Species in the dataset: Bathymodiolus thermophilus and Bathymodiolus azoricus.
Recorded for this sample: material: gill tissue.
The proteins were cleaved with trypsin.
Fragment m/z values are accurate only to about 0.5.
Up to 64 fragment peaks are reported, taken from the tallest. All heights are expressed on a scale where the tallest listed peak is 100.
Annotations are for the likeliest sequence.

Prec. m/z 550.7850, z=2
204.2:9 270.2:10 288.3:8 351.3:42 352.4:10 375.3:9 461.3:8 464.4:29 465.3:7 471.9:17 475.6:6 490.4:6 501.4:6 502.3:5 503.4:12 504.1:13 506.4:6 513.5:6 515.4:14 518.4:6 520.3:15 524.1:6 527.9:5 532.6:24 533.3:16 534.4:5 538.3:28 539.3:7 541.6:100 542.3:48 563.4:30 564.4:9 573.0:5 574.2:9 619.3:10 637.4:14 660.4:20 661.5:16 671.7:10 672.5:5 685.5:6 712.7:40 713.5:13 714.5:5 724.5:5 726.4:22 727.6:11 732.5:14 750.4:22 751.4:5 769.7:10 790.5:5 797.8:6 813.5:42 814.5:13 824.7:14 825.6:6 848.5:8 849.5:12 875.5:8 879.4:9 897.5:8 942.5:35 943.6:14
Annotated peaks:
y2: 204.2
y3: 351.3
y4: 464.4
y5: 563.4
y6: 726.4
y7: 813.5
y8: 942.5
y8++: 471.9
y9++: 515.4
b3: 288.3
b4: 375.3
b5: 538.3
b6: 637.4
b7: 750.4
b8: 897.5
b3-H2O: 270.2
b5-H2O: 520.3
b6-H2O: 619.3
b7-H2O: 732.5
b8-H2O: 879.4
precursor-H2O++: 541.6
y3 M+1: 352.4
y4 M+1: 465.3
b5 M+1: 539.3
y5 M+1: 564.4
y6 M+1: 727.6
b7 M+1: 751.4
y7 M+1: 814.5
y8 M+1: 943.6
Leading candidate: ASESYVIFGK
Confidence: 99%
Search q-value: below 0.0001 | Stretches of unproven order: G9-K10